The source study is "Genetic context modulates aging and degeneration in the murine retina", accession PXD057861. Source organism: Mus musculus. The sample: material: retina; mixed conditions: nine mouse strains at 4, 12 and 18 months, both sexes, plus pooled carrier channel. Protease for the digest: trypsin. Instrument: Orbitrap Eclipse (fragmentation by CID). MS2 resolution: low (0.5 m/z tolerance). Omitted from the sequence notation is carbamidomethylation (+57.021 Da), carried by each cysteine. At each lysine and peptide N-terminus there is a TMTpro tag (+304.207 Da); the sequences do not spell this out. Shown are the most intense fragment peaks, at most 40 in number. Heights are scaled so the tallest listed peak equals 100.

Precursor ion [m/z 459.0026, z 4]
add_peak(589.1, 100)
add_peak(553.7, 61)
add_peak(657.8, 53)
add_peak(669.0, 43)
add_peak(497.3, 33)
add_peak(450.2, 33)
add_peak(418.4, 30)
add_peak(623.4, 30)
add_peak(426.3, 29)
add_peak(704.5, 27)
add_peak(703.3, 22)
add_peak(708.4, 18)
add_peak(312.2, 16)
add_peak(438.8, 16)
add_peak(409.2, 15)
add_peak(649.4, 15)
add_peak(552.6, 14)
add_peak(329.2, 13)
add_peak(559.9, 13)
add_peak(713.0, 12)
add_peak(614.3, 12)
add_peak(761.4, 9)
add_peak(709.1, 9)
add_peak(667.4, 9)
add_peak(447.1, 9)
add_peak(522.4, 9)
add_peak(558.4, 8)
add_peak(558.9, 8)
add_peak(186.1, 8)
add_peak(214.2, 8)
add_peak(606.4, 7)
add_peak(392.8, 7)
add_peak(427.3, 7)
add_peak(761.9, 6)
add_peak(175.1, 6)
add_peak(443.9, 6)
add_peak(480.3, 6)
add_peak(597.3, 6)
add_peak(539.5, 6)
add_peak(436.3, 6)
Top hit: LTSFRPVACANHR - firm
Elemental formula: C73[13C]7H130N24[15N]2O21S | Mass error: +0.7 ppm | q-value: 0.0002 | From protein: Beta-crystallin A4 (Cryba4, Q9JJV0) | Location: 91-103 | Order not fixed by the main ion series: F4-V7
Identified fragments: 175.1 = y1 | 312.2 = y2 | 329.2 = y5(2+) | 409.2 = y3-17 | 418.4 = b1 | 426.3 = y3 | 427.3 = y3 13C | 480.3 = y4-17 | 497.3 = y4 | 553.7 = b7(2+) | 589.1 = b8(2+) | 606.4 = b3 | 614.3 = y10(2+) | 657.8 = y11(2+) | 669.0 = b9(2+) | 704.5 = b10(2+) | 708.4 = y12(2+) | 761.4 = b11(2+)